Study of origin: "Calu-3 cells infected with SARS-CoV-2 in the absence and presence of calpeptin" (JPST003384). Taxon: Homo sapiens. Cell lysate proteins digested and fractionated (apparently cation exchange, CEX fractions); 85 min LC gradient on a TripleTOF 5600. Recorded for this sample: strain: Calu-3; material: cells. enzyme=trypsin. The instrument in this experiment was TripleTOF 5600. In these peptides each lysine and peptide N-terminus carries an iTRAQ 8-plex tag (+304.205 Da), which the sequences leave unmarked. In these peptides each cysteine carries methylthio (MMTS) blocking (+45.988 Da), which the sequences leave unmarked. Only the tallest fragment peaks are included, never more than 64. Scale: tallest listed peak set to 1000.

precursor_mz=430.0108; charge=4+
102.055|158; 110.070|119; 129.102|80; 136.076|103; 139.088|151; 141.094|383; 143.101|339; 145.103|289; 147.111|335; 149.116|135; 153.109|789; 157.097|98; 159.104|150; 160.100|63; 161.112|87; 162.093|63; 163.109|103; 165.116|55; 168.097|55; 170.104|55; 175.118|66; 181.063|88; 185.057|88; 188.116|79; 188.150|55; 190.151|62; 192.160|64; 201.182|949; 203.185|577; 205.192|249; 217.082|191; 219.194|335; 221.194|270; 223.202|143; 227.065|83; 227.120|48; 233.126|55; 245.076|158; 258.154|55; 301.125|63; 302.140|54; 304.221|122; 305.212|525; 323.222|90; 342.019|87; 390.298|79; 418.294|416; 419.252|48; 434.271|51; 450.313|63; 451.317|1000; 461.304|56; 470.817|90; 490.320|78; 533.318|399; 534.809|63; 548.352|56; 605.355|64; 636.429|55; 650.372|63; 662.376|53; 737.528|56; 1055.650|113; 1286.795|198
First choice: IDEDGKK
Probability correct: 90%
Competing matches: LDEDGKK 5%
These differ only by I and L, which have the same mass.
Calculated mass: 1716.0186 Da; Precursor mass error: -2.6 ppm; Explained intensity: 26%; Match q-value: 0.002; Measured neutral mass: 1716.014 Da; Residues whose order the peaks leave open: G5-K6
Interpreted peaks for the first candidate: [(451.317, "y1"), (470.817, "y3(2+)"), (1055.650, "y4"), (650.372, "y6(2+)"), (418.294, "b1"), (533.318, "b2"), (662.376, "b3"), (390.298, "a1"), (102.055, "immonium E"), (305.212, "intact tag")]